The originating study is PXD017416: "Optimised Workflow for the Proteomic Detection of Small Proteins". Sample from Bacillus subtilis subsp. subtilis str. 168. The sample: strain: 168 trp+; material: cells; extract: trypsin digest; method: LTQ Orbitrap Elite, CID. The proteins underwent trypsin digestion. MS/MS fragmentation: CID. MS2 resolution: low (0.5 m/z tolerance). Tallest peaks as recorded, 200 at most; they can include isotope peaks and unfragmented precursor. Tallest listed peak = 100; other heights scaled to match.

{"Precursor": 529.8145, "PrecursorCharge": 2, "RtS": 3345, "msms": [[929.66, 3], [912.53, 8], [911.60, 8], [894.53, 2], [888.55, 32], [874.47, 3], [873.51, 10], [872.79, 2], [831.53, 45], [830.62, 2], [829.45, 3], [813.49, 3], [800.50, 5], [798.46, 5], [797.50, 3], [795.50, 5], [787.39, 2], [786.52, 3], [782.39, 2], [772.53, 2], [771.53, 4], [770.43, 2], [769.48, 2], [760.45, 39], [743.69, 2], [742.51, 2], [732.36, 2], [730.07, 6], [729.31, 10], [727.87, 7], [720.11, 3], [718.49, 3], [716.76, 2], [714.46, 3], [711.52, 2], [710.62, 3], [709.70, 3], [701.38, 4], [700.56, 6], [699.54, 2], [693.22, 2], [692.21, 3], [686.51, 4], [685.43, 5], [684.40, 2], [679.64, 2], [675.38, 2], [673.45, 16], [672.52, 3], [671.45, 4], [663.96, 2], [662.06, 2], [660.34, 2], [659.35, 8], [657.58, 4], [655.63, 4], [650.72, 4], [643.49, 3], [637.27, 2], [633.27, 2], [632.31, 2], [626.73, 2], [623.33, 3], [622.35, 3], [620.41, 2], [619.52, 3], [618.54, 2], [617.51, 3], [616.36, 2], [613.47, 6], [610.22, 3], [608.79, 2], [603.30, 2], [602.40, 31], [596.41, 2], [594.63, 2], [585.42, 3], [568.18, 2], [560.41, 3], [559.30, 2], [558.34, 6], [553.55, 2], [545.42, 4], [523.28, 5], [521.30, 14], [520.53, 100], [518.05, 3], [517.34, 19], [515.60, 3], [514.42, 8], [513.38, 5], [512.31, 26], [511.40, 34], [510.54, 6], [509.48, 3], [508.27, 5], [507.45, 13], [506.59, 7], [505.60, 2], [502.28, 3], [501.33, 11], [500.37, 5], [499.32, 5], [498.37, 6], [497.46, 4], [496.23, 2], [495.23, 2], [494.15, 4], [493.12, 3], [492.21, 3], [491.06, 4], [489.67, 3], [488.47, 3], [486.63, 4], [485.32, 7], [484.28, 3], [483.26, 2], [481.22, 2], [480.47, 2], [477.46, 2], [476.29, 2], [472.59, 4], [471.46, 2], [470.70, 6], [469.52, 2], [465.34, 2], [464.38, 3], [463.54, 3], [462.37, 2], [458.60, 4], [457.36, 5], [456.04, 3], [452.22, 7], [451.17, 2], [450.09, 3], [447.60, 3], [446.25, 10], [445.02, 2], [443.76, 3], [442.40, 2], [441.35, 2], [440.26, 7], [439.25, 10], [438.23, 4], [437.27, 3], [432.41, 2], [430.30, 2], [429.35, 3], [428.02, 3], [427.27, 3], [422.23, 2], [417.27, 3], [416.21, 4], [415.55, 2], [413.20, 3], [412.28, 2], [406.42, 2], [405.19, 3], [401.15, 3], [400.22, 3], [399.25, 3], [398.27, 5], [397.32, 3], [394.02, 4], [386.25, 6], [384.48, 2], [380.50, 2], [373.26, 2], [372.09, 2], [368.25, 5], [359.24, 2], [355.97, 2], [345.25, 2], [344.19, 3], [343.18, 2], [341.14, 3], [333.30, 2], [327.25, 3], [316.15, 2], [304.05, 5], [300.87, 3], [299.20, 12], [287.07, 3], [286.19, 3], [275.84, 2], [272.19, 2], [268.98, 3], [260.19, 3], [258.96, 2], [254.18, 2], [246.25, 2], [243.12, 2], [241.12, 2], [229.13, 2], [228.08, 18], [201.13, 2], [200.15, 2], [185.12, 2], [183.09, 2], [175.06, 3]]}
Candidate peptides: {"[+57.0215]-IGASAGVSIVK": 0.85, "another sequence or form": 0.15}
Formula: C46H83N13O15 | Calculated mass: 1057.6132 Da | Precursor mass error: +1.2 ppm | Bonds covered: 9 of 10 | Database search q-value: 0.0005 | From protein: Deoxyribose-phosphate aldolase (deoC, P39121) | Location: 203-213 | Taxon: Bacillus subtilis | Neutral mass: 1057.614 Da | Residues the ladder does not order: V10-K11
Fragment assignments: 228.08 b2; 246.25 y2; 299.20 b3; 359.24 y3; 368.25 b4-H2O; 386.25 b4; 439.25 b5-H2O; 446.25 y4; 457.36 b5; 496.23 b6-H2O; 520.53 precursor-H2O^2+; 545.42 y5; 602.40 y6; 603.30 y6 iso1; 673.45 y7; 760.45 y8; 795.50 b9-H2O; 831.53 y9; 888.55 y10; 894.53 b10-H2O